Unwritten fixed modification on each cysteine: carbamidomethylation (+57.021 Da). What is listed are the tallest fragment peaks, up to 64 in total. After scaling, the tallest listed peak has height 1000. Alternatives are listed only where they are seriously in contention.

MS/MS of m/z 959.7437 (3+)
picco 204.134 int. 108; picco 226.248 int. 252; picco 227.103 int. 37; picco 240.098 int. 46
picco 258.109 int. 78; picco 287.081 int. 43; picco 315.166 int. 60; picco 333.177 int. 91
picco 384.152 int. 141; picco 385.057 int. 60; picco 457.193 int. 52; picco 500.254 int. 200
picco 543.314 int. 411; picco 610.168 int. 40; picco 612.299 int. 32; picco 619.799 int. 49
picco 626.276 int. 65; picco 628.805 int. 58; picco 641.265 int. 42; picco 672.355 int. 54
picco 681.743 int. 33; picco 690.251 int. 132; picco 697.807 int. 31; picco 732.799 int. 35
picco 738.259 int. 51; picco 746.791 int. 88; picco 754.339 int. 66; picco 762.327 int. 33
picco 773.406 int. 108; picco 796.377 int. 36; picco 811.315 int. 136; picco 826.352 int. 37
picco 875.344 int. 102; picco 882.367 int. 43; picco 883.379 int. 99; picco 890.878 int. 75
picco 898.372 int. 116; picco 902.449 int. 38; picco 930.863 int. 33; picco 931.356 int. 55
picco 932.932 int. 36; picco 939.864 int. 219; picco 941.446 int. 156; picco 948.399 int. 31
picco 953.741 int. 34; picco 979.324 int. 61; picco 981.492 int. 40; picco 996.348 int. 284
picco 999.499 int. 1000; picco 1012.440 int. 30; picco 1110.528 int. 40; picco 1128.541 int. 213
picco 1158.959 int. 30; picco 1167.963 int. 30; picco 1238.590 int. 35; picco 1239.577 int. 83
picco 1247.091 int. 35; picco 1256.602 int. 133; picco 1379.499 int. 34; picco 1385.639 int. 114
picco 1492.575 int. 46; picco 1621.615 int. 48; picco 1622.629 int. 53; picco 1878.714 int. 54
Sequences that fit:
- CGS[Phospho]PQKEEPGNDLEQEPETEPIEGK | 99%
PTMs: phosphorylation on S3
Elemental formula: C115H182N31O51PS
Mass error: +1.2 ppm
Bonds covered: 15 of 24
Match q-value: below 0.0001
Precursor neutral mass: 2876.209 Da
Order not fixed by the main ion series: C1-S3, P4-Q5, P9-D12, P21-I22, G24-K25
Labelled peaks: y(2)+ 204.134; internal-EP 227.103; internal-EQ-H2O 240.098; internal-EQ 258.109; b(3)-H3PO4+ 287.081; y(3)-H2O+ 315.166; y(3)+ 333.177; internal-PGND 384.152; b(3)+ 385.057; internal-EPET 457.193; y(9)++ 500.254; y(5)+ 543.314; b(5)+ 610.168; internal-PQKEE 612.299; y(11)-H2O++ 619.799; internal-PGNDLE 626.276; y(11)++ 628.805; b(12)-H3PO4++ 641.265; y(6)+ 672.355; b(12)-NH3++ 681.743; b(12)++ 690.251; b(13)-H3PO4++ 697.807; b(6)+ 738.259; b(13)++ 746.791; b(14)-H3PO4++ 762.327; y(7)+ 773.406; b(14)++ 811.315; b(15)-H3PO4++ 826.352; b(15)++ 875.344; b(16)-H3PO4++ 890.878; b(8)-H3PO4+ 898.372; y(8)+ 902.449; b(16)-H2O++ 930.863; b(16)-NH3++ 931.356; y(17)-NH3++ 932.932; b(16)++ 939.864; y(17)++ 941.446; parent-H2O+++ 953.741; b(8)-NH3+ 979.324; y(9)-H2O+ 981.492; b(8)+ 996.348; y(9)+ 999.499; y(10)-H2O+ 1110.528; y(10)+ 1128.541; b(20)-H2O++ 1158.959; b(20)++ 1167.963; y(11)-H2O+ 1238.590; y(11)-NH3+ 1239.577; y(22)++ 1247.091; y(11)+ 1256.602; b(12)+ 1379.499; y(12)+ 1385.639; b(13)+ 1492.575; b(14)+ 1621.615; b(14)+ isotope 1622.629; b(16)+ 1878.714

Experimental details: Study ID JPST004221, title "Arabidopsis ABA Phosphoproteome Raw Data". The sample was taken from Arabidopsis thaliana. Recorded for this sample: strain: Col-0; genotype: wild type; material: root; treatment: abscisic acid (ABA); dose: 50 µM; time: 0 min; extract: phosphopeptide enrichment (HAMMOC). Peptides were generated by digestion with trypsin. MS instrument: Q Exactive | fragmentation: HCD.